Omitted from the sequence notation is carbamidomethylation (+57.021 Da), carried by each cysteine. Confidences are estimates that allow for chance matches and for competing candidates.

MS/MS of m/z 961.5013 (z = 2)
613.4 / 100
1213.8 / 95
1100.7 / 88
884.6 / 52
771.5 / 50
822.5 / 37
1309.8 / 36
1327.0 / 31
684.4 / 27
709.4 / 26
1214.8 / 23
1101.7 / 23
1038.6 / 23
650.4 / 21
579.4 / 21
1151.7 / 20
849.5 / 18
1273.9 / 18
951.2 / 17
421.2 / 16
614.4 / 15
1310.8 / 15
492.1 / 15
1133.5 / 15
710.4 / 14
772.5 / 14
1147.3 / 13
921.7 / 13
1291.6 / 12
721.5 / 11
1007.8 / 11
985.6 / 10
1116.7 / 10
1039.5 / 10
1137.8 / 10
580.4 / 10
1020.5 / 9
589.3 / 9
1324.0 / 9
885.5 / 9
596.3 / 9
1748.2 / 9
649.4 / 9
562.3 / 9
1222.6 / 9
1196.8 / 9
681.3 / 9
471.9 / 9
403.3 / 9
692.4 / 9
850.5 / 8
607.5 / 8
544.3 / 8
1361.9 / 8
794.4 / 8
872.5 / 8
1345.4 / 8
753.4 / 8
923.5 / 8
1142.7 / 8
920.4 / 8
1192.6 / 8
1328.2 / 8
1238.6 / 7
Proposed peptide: GEFDFILN(deam)TISAPIDLR
Confidence in the match: very strong
Could also be: none
Mods: deamidation on N8
Elemental formula: C88H136N20O28
Error: +2.5 ppm
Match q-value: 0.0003
Protein: alcohol dehydrogenase (NADP(+)) (L860_04660, A0A9X5LUL4)
Species: Cutibacterium granulosum
Precursor neutral mass: 1920.988 Da
Stretches of unproven order: G1-F5, P13-I14, D15-R17
Explained peaks: 613.4 (y5), 1213.8 (y11), 1100.7 (y10), 884.6 (y8), 771.5 (y7), 822.5 (b7), 1309.8 (b12), 1327.0 (y12), 684.4 (y6), 709.4 (b6), 1214.8 (y11 isotope), 1101.7 (y10 isotope), 1038.6 (b9), 1151.7 (b10), 614.4 (y5 isotope), 1310.8 (b12 isotope), 710.4 (b6 isotope), 772.5 (y7 isotope), 1291.6 (b12-18), 985.6 (y9), 1039.5 (b9 isotope), 1020.5 (b9-18), 885.5 (y8 isotope), 596.3 (b5), 403.3 (y3), 607.5 (y11^2+), 753.4 (y7-18), 920.4 (b8-17), 1238.6 (b11)

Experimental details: Sampled organism(s): Cutibacterium granulosum DSM 20700. Proteins were proteolysed with trypsin. Data were collected with CID fragmentation on Orbitrap Fusion Lumos. MS2 resolution: low (0.5 m/z tolerance).